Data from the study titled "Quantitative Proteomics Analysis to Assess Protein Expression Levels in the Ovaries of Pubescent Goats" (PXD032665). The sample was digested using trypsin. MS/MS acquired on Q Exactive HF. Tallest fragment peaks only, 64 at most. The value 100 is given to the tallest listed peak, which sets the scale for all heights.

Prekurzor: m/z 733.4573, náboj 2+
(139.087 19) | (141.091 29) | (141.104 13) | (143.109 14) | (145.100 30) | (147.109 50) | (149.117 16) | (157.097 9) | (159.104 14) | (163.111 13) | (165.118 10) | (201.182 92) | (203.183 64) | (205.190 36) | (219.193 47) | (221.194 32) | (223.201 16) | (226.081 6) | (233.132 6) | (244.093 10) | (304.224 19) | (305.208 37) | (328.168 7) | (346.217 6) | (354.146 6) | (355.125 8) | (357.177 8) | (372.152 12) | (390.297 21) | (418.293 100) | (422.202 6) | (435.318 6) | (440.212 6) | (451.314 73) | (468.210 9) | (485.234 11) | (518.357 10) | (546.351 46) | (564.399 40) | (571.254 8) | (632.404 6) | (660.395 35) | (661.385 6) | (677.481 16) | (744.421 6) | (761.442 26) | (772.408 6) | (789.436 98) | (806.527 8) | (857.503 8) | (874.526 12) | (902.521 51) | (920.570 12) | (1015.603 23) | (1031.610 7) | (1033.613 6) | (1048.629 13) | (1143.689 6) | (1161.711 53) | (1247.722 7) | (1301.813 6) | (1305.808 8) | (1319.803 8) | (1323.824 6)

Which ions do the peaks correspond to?
* 451.314 = y(1) +K[iTRAQ8plex]
* 564.399 = y(2) +L
* 677.481 = y(3) +I
* 806.527 = y(4) +E
* 920.570 = y(5) +N
* 1048.629 = y(6) +Q
* 418.293 = b(1) +[iTRAQ8plex]-L
* 546.351 = b(2) +Q
* 660.395 = b(3) +N
* 789.436 = b(4) +E
* 902.521 = b(5) +I
* 1015.603 = b(6) +L
* 1031.610 = y(6)-17
* 772.408 = b(4)-17
* 390.297 = a(1)
* 518.357 = a(2)
* 632.404 = a(3)
* 761.442 = a(4)
* 874.526 = a(5)
* 226.081 = internal NE-18
* 244.093 = internal NE
* 357.177 = internal NEI
* 372.152 = internal QNE
* 485.234 = internal QNEI
* 305.208 = tag ion

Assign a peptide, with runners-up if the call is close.
* [iTRAQ8plex]-LQNEILK[iTRAQ8plex] | high